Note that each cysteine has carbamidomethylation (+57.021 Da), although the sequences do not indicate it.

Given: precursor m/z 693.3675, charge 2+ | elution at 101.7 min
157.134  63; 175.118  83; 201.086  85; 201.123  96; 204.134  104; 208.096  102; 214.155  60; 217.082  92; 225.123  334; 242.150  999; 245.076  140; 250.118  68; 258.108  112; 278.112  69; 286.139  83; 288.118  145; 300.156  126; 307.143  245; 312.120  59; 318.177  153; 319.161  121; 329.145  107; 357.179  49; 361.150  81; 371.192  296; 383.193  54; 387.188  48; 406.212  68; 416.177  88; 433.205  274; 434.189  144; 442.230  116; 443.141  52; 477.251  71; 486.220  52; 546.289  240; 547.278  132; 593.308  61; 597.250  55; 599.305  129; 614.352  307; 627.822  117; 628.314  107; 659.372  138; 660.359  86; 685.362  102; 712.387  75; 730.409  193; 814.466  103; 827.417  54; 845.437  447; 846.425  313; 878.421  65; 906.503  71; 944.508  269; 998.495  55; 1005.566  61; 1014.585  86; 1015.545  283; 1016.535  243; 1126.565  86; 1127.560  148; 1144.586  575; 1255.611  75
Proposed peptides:
1) LQEAVDALIDNGK: 0.99
Elemental formula: C59H100N16O22
Calculated mass: 1384.7198 Da
Explained intensity: 60%
Cleavages seen: 10 of 12
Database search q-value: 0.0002
Protein match: DNA-directed RNA polymerase subunit beta' (rpoC, O67763)
Protein's organism: Aquifex aeolicus
Neutral mass: 1384.720 Da
Specificity: one end was not made by the enzyme
Order not shown by the fragments: L1-Q2, G12-K13
Ion assignments:
int. EA 201.086
y2 204.134
a2 214.155
b2-NH3 225.123
b2 242.150
int. QE 258.108
int. AVD 286.139
int. EAV 300.156
y3 318.177
int. QEA 329.145
int. AVDA 357.179
b3 371.192
y4-NH3 416.177
y4 433.205
b4 442.230
y5 546.289
y12-H2O(2+) 627.822
y12-NH3(2+) 628.314
y6 659.372
y7 730.409
y8 845.437
y9 944.508
y10 1015.545
y11-H2O 1126.565
y11-NH3 1127.560
y11 1144.586
y12-NH3 1255.611

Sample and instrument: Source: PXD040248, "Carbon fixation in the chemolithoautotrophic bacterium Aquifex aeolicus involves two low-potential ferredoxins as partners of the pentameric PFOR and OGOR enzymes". The sample was sourced from Aquifex aeolicus. Recorded for this sample: strain: VF5; material: cells; medium: SME mineral medium with thiosulfate under H2/CO2; time: late exponential phase; extract: total protein extract (5% SDS), S-Trap digestion. The peptides come from proteins digested with trypsin. Acquisition: HCD on Q Exactive.